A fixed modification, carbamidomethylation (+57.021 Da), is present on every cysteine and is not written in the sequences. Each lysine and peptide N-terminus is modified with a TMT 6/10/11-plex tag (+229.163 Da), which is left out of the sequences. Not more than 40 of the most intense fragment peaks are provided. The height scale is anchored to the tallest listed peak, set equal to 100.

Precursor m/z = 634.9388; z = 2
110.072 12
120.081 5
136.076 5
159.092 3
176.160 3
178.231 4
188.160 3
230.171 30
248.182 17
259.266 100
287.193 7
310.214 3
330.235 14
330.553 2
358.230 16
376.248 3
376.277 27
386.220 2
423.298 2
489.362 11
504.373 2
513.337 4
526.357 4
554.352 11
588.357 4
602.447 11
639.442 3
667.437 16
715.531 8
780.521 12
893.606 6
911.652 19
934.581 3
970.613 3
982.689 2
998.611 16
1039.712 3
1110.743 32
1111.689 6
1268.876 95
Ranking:
1. GAPVLLIK (99%)
Formula: C55[13C]8H111N11[15N]2O13 | Matched intensity: 56% | Backbone bonds with an ion: 6 of 7 | Organism: Bacillus subtilis | Observed mass: 1267.863 Da
Assignments:
110.072 12 none
120.081 5 none
136.076 5 none
159.092 3 none
176.160 3 none
178.231 4 none
188.160 3 none
230.171 30 tag ion
248.182 17 none
259.266 100 none
287.193 7 b1
310.214 3 internal PVL
330.235 14 a2
330.553 2 none
358.230 16 b2
376.248 3 none
376.277 27 y1
386.220 2 none
423.298 2 internal PVLL
489.362 11 y2
504.373 2 none
513.337 4 none
526.357 4 a4
554.352 11 b4
588.357 4 none
602.447 11 y3
639.442 3 a5
667.437 16 b5
715.531 8 y4
780.521 12 b6
893.606 6 b7
911.652 19 y6
934.581 3 none
970.613 3 none
982.689 2 y7
998.611 16 none
1039.712 3 none
1110.743 32 none
1111.689 6 none
1268.876 95 parent

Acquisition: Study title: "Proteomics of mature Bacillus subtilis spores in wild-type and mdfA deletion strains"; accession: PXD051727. The analysed material came from Bacillus subtilis PY79. Recorded for this sample: strain: PY79; material: mature spores; extract: high pH reversed-phase peptide fraction; fraction: 7. Protease for the digest: trypsin. Spectra from Orbitrap Fusion.